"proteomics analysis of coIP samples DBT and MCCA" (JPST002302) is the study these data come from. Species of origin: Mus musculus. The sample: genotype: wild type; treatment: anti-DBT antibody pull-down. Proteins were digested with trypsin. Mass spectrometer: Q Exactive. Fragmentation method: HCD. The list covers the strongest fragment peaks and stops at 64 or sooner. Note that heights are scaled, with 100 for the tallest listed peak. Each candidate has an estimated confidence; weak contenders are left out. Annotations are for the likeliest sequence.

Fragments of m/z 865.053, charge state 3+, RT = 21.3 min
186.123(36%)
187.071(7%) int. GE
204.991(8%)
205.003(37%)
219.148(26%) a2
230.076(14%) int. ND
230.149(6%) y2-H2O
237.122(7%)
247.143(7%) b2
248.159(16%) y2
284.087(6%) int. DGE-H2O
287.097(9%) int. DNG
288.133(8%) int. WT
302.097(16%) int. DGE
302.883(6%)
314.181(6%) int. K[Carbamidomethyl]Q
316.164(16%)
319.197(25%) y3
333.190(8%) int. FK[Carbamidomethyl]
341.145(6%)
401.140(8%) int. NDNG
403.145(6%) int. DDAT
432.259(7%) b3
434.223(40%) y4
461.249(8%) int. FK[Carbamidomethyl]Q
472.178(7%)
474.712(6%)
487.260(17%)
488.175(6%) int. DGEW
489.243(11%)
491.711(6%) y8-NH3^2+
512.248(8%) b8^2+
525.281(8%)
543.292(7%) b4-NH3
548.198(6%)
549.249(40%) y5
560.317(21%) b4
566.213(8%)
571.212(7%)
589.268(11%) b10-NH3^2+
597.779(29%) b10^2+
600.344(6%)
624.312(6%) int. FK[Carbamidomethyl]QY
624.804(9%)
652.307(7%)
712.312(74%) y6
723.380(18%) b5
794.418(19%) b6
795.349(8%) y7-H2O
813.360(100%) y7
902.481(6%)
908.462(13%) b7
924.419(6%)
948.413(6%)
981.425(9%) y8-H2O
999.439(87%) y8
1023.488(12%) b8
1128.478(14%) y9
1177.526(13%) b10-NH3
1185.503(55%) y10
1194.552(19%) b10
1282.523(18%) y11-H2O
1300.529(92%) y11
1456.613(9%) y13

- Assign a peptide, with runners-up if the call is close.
  1. VFK[Carbamidomethyl]QYANDNGVDGEWTYDDATK (confidence 0.90)